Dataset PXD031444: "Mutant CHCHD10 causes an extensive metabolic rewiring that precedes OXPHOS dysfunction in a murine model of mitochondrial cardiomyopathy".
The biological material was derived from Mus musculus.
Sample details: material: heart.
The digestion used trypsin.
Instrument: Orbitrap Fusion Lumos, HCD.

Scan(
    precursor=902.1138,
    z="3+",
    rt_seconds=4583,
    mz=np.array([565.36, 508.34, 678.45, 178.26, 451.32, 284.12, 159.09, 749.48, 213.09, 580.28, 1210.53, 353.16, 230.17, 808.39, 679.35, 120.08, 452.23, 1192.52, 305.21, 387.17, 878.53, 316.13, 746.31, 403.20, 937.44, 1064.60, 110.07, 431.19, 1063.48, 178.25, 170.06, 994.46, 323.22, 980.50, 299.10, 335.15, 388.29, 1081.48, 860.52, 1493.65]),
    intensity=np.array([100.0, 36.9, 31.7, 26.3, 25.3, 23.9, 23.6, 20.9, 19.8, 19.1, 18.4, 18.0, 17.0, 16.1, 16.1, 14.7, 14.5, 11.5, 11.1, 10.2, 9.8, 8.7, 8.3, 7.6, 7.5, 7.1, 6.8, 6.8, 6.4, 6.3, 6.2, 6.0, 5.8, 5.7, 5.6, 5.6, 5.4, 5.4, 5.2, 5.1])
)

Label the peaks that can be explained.
  451.32 y1+ +K(+304.21)
  508.34 y2+ +G
  565.36 y3+ +G
  678.45 y4+ +L
  749.48 y5+ +A
  878.53 y6+ +E
  1064.60 y7+ +W
  353.16 b3+ +SQH
  452.23 b4+ +V
  580.28 b5+ +Q
  679.35 b6+ +V
  808.39 b7+ +E
  937.44 b8+ +E
  994.46 b9+ +G
  1081.48 b10+ +S
  1210.53 b11+ +E
  1493.65 b14+ +PDA
  860.52 y6-H2O+
  335.15 b3-H2O+
  1063.48 b10-H2O+
  1192.52 b11-H2O+
  213.09 internal PD
  284.12 internal PDA
  316.13 internal WE
  387.17 internal WEA
  431.19 internal PDAF
  746.31 internal PDAFWE
  110.07 Imm-H
  120.08 Imm-F
  159.09 Imm-W
  305.21 cleaved tag

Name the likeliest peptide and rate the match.
SQHVQVEEGSEPDAFWEALGGK(+304.21) [0.99]

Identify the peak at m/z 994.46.
Peak m/z 994.46 -> b9+: the first 9 residues (SQHVQVEEG), charge 1+.